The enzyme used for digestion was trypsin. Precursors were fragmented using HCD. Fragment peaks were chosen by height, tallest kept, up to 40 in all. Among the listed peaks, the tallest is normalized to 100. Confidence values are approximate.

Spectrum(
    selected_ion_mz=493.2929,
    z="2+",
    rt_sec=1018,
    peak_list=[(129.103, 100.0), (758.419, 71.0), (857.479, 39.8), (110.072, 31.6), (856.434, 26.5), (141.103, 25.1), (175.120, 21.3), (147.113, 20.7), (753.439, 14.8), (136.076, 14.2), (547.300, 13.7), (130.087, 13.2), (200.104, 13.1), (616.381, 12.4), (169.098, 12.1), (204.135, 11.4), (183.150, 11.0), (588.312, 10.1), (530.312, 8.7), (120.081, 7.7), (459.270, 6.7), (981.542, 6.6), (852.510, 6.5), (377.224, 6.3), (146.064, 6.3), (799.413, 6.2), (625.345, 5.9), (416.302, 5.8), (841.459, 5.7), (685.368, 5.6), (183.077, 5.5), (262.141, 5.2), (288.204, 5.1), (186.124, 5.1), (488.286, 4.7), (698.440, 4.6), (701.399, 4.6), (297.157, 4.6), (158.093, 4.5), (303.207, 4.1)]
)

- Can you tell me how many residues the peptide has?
  It has 9 residues.

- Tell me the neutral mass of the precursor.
  984.571 Da, found by subtracting 1.00728 from the m/z and multiplying the difference by 2.

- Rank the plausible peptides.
  * KVGIENIGR: 99%

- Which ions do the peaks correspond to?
  175.120 -> y1 | 459.270 -> y4 | 588.312 -> y5 | 701.399 -> y6 | 758.419 -> y7 | 158.093 -> y1-NH3

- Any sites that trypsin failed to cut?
  Missed cleavages: 1; C-terminal to K1.

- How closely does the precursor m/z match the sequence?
  With a calculated m/z of 493.2931, the error comes to -0.4 ppm.

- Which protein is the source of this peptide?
  ATP synthase subunit alpha, chloroplastic (atpA, P12112), residues 23 to 31 (not unique: other genes encoding it, 11).

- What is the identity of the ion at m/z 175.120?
  The peak at m/z 175.120 is the ion y1, which here means the last residue (R), charge 1+.